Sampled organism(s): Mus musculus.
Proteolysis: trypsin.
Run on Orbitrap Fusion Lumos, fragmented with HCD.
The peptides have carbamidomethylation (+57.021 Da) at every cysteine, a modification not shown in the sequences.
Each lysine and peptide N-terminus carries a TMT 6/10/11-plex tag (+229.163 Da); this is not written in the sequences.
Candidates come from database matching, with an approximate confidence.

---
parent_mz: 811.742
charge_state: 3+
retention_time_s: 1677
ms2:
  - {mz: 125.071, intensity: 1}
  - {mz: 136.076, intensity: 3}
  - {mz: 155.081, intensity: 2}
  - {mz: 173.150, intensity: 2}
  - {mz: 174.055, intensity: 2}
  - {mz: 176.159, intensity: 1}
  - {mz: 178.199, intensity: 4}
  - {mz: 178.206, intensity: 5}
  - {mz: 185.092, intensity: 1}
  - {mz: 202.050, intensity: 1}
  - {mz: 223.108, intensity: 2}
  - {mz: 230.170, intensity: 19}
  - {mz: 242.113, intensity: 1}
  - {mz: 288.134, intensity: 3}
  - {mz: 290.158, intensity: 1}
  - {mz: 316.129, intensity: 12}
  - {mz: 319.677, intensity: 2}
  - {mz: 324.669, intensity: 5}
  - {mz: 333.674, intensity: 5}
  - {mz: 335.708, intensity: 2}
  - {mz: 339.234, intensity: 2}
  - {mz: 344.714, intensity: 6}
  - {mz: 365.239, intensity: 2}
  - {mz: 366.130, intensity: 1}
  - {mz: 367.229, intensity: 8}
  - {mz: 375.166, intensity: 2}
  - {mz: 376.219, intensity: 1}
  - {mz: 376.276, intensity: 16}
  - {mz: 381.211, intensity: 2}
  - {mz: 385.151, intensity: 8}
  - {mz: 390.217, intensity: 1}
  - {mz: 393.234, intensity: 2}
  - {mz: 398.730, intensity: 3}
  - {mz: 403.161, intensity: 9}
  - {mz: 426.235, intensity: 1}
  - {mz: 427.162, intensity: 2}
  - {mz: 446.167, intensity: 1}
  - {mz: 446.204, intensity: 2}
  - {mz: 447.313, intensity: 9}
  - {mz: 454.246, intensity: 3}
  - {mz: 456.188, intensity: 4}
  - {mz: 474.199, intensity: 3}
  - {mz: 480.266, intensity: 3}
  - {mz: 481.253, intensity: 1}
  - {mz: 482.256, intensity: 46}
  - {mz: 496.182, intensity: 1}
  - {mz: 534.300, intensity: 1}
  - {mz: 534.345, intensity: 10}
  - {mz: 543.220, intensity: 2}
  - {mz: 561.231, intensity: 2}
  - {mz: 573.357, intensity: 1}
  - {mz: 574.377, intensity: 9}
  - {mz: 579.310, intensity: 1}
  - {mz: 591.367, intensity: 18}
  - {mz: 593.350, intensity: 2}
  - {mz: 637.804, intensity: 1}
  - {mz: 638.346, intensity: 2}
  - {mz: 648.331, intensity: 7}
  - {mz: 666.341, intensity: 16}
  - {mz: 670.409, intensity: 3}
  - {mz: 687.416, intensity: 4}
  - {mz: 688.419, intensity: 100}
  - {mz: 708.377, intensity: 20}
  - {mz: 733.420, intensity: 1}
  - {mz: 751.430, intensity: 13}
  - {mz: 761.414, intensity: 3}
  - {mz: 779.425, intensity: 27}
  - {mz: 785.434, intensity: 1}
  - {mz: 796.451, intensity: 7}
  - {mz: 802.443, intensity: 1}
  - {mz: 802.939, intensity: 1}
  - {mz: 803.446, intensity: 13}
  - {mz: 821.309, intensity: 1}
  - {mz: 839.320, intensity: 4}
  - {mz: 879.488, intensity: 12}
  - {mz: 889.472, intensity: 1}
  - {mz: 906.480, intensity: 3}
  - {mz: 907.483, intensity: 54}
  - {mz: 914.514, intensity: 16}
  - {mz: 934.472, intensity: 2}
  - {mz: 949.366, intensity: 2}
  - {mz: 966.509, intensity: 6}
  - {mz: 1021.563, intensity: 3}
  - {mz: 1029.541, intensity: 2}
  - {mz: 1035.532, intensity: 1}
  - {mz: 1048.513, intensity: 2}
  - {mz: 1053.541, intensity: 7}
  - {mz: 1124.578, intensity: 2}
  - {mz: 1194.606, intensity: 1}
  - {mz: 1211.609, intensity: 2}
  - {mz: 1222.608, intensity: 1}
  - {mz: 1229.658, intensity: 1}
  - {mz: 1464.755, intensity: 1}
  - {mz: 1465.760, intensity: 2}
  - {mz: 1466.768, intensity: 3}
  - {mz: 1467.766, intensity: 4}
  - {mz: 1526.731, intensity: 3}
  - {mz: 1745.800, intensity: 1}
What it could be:
#1 HDPSLQPW(+31.99)SASYDPGSAK | fairly high, 90%
Molecular formula: C102[13C]8H163N25[15N]2O35; Calculated monoisotopic mass: 2432.2014 Da; Intensity explained: 77%; Cleavages seen: 16 of 17; Source protein: Carbonic anhydrase 3 (Ca3, P16015); Protein positions: 40-57; Measured neutral mass: 2432.204 Da; Residues whose order the peaks leave open: P7-W8
Ion assignments:
Imm-Y: 136.076
internal PG: 155.081
internal PS: 185.092
cleaved tag: 230.170
internal PGS: 242.113
internal PW(+31.99)-CO: 288.134
b3²⁺: 290.158
internal PW(+31.99): 316.129
b4-H2O²⁺: 324.669
b4²⁺: 333.674
y5-H2O²⁺: 335.708
a1: 339.234
y5²⁺: 344.714
internal SYD: 366.130
b1: 367.229
y1: 376.276
b5-H2O²⁺: 381.211
internal PW(+31.99)S-H2O: 385.151
b5²⁺: 390.217
internal PW(+31.99)S: 403.161
internal PSLQ: 426.235
y2: 447.313
b6²⁺: 454.246
internal PW(+31.99)SA: 474.199
b2: 482.256
y3: 534.345
internal PW(+31.99)SAS: 561.231
y4-H2O: 573.357
b3: 579.310
y4: 591.367
a4: 638.346
b4-H2O: 648.331
b4: 666.341
y5-H2O: 670.409
y5: 688.419
a5: 751.430
b5-H2O: 761.414
b5: 779.425
y6-H2O: 785.434
y6: 803.446
a6: 879.488
b6-H2O: 889.472
b6: 907.483
y7: 966.509
y8-H2O: 1035.532
y8: 1053.541
y9: 1124.578
a8: 1194.606
y10: 1211.609
b8: 1222.608
y12: 1526.731
b13: 1745.800